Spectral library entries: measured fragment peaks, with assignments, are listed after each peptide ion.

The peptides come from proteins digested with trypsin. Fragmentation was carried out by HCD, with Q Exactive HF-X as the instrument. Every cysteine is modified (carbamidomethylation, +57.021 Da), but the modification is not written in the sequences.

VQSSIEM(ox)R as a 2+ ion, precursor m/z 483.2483
102.06 11 imm(E)
110.07 59
117.10 43
120.08 11
129.10 15
136.06 63
136.08 45
143.12 60
157.14 65
171.12 23
175.12 18 y1
185.13 21
207.11 9
211.11 30 b2-NH3
225.10 8
228.14 59 b2
235.09 15
252.11 33
264.91 19
271.66 16
280.66 11
282.92 21
300.94 11
303.18 8
304.16 10
312.93 8
321.68 10
322.16 11 y2
366.66 16
389.66 18
419.15 8
424.71 26 y7-H2O^2
431.28 19
432.22 12
433.21 12
451.20 20 y3
473.59 10
476.91 11
477.24 13
477.58 9
505.76 8
521.26 29
548.24 14
560.32 19
560.92 9
561.93 15
574.29 17
587.33 8
614.28 9
622.80 9
623.30 15
631.30 20
641.35 10
649.29 45
651.32 17 y5
655.35 9
674.36 85 y6-CH4SO
732.32 19
738.36 100 y6
776.39 11
785.38 9
796.32 36
849.38 12 y7-NH3
923.47 10
ID confidence: 0.99

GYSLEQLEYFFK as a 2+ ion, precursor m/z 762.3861
101.07 6 imm(Q)
102.06 5 imm(E)
110.07 7
120.08 25 imm(F)
129.10 17 y1-H2O
130.09 19 y1-NH3
136.08 45 imm(Y)
147.12 43 y1
173.13 38 internal SL-CO
187.15 11
193.10 100 a2
197.13 6
199.18 21
201.13 28 internal SL
212.11 6
215.14 11 internal LE-CO
216.62 8
221.10 50 b2
227.18 11
240.10 6 internal EQ-H2O
243.14 12 internal LE
258.11 7 internal EQ
260.20 10
290.12 48 b3-H2O
294.19 36 y2
300.92 10
308.13 57 b3
311.14 6 internal YF
312.16 6 internal SLE-H2O
330.17 9 internal SLE
353.19 6 internal LEQ-H2O
358.18 6
371.20 12 internal LEQ
373.29 10
375.21 13
403.20 13 b4-H2O
406.20 7 internal LEY
441.26 27 y3
465.29 8
482.23 6
500.24 6 internal EQLE
504.33 8
517.24 7
596.80 6
604.32 41 y4
617.41 6
639.34 6
702.32 7
715.36 7 y5-H2O
733.36 36 y5
744.38 10
846.46 48 y6
956.51 11 y7-H2O
957.49 21 y7-NH3
961.52 26
974.51 39 y7
992.56 7
995.52 6
1074.60 9
1085.54 10 y8-H2O
1103.56 61 y8
1109.56 8
1216.63 18 y9
1303.68 29 y10
ID confidence: 0.99

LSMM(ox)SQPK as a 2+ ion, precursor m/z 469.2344
101.07 8 imm(Q)
102.06 16
104.05 40 imm(M)
110.07 9
120.08 44
125.11 10
129.10 89 y1-H2O
130.09 45 y1-NH3
131.12 12
136.08 15
143.08 18
147.12 62 y1
155.12 16
171.08 13
173.13 67 a2
175.12 13
177.10 11
191.09 16
198.06 10
201.13 50 b2
215.14 60
216.93 10
219.08 10
226.16 12 y2-H2O
240.14 12
243.14 27
244.17 75 y2
248.16 25
249.13 22
300.93 15
337.18 17 y6-CH4SO^2
363.14 11 internal M(ox)SQ
366.12 10 internal SMM(ox)
366.68 10
369.18 34 y6^2
406.23 8
437.27 13
437.77 23
459.26 40 y4
475.27 15
493.29 15
493.78 11
501.79 32
502.29 63
533.26 13
542.30 23 y5-CH4SO
557.30 9
557.81 21
558.31 26
558.81 27
566.31 36
566.81 95
604.32 19
606.30 65 y5
638.32 9
661.36 19
673.35 45 y6-CH4SO
737.34 58 y6
748.40 12
760.38 53 y7-CH4SO
824.38 100 y7
834.36 12
857.46 9
885.46 11
ID confidence: 0.98